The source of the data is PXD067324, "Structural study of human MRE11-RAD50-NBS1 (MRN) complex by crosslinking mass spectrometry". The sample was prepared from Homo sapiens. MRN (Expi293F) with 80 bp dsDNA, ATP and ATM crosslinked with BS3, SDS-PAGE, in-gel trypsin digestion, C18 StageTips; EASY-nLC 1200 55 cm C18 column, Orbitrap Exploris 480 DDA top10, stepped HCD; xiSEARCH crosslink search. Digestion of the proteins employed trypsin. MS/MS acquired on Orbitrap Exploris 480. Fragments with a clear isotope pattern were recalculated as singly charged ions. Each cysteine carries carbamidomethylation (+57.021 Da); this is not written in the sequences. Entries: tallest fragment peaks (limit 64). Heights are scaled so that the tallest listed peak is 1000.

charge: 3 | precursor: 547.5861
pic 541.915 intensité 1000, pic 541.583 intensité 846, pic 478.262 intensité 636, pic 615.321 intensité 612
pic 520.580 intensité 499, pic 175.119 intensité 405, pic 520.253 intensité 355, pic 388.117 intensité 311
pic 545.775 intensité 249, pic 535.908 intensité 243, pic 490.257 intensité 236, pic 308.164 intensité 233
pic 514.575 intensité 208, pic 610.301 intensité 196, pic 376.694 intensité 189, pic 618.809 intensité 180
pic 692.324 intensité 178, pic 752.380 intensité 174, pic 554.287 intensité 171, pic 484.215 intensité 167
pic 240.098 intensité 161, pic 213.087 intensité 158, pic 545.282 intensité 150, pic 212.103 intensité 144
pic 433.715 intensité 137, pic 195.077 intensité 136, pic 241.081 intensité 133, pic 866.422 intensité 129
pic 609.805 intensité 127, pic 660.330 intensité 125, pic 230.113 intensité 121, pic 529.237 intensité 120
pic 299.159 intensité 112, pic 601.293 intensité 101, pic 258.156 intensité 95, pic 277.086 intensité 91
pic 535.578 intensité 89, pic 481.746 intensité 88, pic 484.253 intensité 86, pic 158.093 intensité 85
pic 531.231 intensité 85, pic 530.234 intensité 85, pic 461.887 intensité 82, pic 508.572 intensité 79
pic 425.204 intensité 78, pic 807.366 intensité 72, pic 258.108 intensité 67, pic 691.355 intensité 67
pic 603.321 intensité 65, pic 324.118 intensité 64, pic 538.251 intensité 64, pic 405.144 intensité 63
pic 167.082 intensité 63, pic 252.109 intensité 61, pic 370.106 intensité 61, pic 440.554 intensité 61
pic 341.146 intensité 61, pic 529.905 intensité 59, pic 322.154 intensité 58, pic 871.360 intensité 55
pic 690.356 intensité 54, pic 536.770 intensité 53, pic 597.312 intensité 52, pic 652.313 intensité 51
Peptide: QEM[Oxidation]EQLNHHTTTR [0.99]
Elemental formula: C65H105N23O25S; Calculated mass: 1639.7373 Da; Precursor mass error: -0.5 ppm; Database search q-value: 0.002; Species: Homo sapiens; Neutral mass: 1639.736 Da; Peptide ends: one end was not made by the enzyme
Peak assignments:
pic 541.915 intensité 1000 = parent-NH3 3+, pic 541.583 intensité 846 = parent-H2O 3+, pic 478.262 intensité 636 = y4, pic 615.321 intensité 612 = y5
pic 520.580 intensité 499 = unknown, pic 175.119 intensité 405 = y1, pic 520.253 intensité 355 = unknown, pic 388.117 intensité 311 = b3-NH3
pic 545.775 intensité 249 = y9-NH3 2+, pic 535.908 intensité 243 = unknown, pic 490.257 intensité 236 = y8 2+, pic 308.164 intensité 233 = y5 2+
pic 514.575 intensité 208 = unknown, pic 610.301 intensité 196 = unknown, pic 376.694 intensité 189 = y6 2+, pic 618.809 intensité 180 = y10 2+
pic 692.324 intensité 178 = y11 2+, pic 752.380 intensité 174 = y6, pic 554.287 intensité 171 = y9 2+, pic 484.215 intensité 167 = unknown
pic 240.098 intensité 161 = b2-H2O, pic 213.087 intensité 158 = unknown, pic 545.282 intensité 150 = y9-H2O 2+, pic 212.103 intensité 144 = unknown
pic 433.715 intensité 137 = y7 2+, pic 195.077 intensité 136 = unknown, pic 241.081 intensité 133 = b2-NH3, pic 866.422 intensité 129 = y7
pic 609.805 intensité 127 = y10-H2O 2+, pic 660.330 intensité 125 = y11-CH4SO 2+, pic 230.113 intensité 121 = a2, pic 529.237 intensité 120 = unknown
pic 299.159 intensité 112 = y5-H2O 2+, pic 601.293 intensité 101 = unknown, pic 258.156 intensité 95 = y2-H2O, pic 277.086 intensité 91 = internal EM[Oxidation]
pic 535.578 intensité 89 = unknown, pic 481.746 intensité 88 = y8-NH3 2+, pic 484.253 intensité 86 = unknown, pic 158.093 intensité 85 = y1-NH3
pic 531.231 intensité 85 = unknown, pic 530.234 intensité 85 = unknown, pic 461.887 intensité 82 = y11 3+, pic 508.572 intensité 79 = unknown
pic 425.204 intensité 78 = y7-NH3 2+, pic 807.366 intensité 72 = unknown, pic 258.108 intensité 67 = b2, pic 691.355 intensité 67 = unknown
pic 603.321 intensité 65 = unknown, pic 324.118 intensité 64 = unknown, pic 538.251 intensité 64 = unknown, pic 405.144 intensité 63 = b3
pic 167.082 intensité 63 = unknown, pic 252.109 intensité 61 = internal NH, pic 370.106 intensité 61 = unknown, pic 440.554 intensité 61 = unknown
pic 341.146 intensité 61 = b3-CH4SO, pic 529.905 intensité 59 = unknown, pic 322.154 intensité 58 = unknown, pic 871.360 intensité 55 = b7-H2O
pic 690.356 intensité 54 = unknown, pic 536.770 intensité 53 = unknown, pic 597.312 intensité 52 = y5-H2O, pic 652.313 intensité 51 = unknown